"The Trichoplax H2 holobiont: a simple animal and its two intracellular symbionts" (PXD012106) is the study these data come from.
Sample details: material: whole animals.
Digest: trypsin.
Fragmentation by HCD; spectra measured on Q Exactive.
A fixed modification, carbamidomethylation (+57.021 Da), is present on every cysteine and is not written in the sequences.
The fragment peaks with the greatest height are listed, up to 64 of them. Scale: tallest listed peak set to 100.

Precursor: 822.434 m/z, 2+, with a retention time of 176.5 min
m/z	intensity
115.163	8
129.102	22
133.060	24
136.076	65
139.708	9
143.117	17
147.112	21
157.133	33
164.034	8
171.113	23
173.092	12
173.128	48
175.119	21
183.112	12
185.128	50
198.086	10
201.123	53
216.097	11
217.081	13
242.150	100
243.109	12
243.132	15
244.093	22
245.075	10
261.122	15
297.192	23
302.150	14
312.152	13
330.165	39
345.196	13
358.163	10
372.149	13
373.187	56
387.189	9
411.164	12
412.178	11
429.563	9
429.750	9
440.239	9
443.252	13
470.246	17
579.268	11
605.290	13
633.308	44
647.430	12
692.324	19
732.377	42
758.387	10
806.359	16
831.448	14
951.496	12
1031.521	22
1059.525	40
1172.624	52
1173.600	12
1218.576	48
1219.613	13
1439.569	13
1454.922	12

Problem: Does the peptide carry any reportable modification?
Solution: Negative.

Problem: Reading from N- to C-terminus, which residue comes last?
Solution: Arginine [R].

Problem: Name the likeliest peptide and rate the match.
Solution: AVAMVLNNVVYGTHR
Probability: 0.99

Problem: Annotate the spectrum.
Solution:
| m/z | ion |
|---|---|
| 136.076 | immonium Y |
| 143.117 | a2 |
| 171.113 | b2 |
| 175.119 | y1 |
| 242.150 | b3 |
| 345.196 | a4 |
| 373.187 | b4 |
| 470.246 | y4 |
| 633.308 | y5 |
| 732.377 | y6 |
| 831.448 | y7 |
| 1059.525 | y9 |
| 1172.624 | y10 |

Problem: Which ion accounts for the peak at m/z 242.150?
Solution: m/z 242.150 is labelled b3, which refers to the first 3 residues (AVA), charge 1+.

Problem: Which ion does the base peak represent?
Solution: m/z 242.150 = b3; the first 3 residues (AVA), charge 1+.

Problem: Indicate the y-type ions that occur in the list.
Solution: y1, y4, y5, y6, y7, y9 and y10.

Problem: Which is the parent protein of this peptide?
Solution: Metallo-beta-lactamase domain-containing protein (TRIADDRAFT_37642, B3RTI2, Trichoplax adhaerens), residues 475 to 489.